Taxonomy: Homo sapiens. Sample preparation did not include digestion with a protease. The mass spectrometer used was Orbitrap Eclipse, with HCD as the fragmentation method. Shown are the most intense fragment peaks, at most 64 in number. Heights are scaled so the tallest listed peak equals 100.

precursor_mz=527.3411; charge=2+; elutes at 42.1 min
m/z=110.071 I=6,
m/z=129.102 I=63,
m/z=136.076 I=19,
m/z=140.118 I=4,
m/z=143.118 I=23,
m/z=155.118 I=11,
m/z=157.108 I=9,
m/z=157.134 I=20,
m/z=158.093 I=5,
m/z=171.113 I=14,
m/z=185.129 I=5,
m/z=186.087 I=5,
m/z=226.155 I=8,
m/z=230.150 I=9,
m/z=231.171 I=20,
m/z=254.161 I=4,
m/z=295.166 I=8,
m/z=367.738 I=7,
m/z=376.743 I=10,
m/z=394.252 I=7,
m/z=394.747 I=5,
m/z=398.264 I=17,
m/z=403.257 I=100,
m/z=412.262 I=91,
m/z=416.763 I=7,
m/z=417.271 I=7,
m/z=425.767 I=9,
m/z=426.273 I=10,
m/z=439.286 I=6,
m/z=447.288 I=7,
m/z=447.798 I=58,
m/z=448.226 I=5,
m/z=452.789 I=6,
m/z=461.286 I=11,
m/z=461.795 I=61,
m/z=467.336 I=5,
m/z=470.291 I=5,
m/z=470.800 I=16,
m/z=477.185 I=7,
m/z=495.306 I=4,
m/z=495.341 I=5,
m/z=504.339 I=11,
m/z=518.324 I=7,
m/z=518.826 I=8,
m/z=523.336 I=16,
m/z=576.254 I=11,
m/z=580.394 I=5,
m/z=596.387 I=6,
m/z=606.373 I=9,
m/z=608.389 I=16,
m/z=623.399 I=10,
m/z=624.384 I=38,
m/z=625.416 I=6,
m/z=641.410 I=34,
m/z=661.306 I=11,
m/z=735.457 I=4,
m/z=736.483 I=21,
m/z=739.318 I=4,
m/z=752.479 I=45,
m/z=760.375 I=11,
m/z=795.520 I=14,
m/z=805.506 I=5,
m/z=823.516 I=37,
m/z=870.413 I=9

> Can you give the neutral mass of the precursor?
1052.668 Da, i.e. (m/z − 1.00728) × 2.

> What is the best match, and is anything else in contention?
RPVGLTKAVL
Confidence in the match: very high

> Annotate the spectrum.
b8-H2O++ (403.257) | b8++ (412.262) | b9++ (461.795) | b7+ (752.479) | b6+ (624.384) | b8+ (823.516) | int GL-CO (143.118) | y2+ (231.171) | b5+ (523.336) | a8+ (795.520) | int GL (171.113) | b7++ (376.743) | b6-H2O+ (606.373) | int TK (230.150) | p-NH3++ (518.826) | b7-H2O++ (367.738) | a6+ (596.387) | b9-H2O++ (452.789) | a5+ (495.341) | b8-H2O+ (805.506) | b7-NH3+ (735.457) | b2+ (254.161)

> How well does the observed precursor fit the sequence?
A theoretical m/z of 527.3426 puts the error at -2.8 ppm.

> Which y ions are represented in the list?
y2.

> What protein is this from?
Period circadian protein homolog 1 (PER1, O15534), residues 774 to 783.

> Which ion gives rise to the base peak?
m/z 403.257 corresponds to b8-H2O++, i.e. the first 8 residues (RPVGLTKA), charge 2+ after loss of water.